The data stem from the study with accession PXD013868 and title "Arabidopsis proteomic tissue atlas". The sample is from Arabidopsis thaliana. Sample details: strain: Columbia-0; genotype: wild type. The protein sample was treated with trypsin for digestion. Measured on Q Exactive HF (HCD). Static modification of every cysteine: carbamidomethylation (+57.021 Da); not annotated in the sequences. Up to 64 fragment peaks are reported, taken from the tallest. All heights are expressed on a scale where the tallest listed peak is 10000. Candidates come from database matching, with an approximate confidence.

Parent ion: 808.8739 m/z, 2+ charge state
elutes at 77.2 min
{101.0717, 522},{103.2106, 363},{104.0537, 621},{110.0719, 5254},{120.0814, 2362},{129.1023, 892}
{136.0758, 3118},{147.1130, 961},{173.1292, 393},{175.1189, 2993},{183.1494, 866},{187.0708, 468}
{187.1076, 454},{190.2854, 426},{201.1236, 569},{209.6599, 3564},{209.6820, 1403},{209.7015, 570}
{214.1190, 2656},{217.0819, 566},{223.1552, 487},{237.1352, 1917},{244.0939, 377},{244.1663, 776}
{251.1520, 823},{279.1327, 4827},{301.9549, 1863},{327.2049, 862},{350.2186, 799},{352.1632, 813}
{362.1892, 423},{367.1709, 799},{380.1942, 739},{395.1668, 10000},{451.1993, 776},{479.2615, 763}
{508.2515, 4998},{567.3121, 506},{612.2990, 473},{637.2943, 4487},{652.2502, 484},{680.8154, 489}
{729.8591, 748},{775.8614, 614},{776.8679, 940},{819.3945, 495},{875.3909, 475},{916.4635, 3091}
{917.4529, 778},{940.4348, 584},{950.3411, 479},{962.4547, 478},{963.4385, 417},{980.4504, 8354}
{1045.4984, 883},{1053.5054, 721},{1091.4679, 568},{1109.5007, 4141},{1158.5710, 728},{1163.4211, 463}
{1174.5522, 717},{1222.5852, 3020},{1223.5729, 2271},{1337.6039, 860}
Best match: (+43.01)-DVHLEPVAFDM(+15.99)ER
Confidence in the match: fair
Ion assignments: 395.17 (b3), 980.45 (y8), 110.07 (imm. H), 508.25 (b4), 637.29 (b5), 1109.50 (y9), 1222.59 (y10), 175.12 (y1), 120.08 (imm. F), 237.14 (internal VH), 776.87 (precursor-64^2), 1045.50 (y9-64), 251.15 (internal HL), 350.22 (internal VHL), 367.17 (a3), 451.20 (y3), 479.26 (internal VHLE), 729.86 (y12^2), 380.19 (internal HLE), 104.05 (imm. M), 819.39 (y7-64), 223.16 (internal HL-28)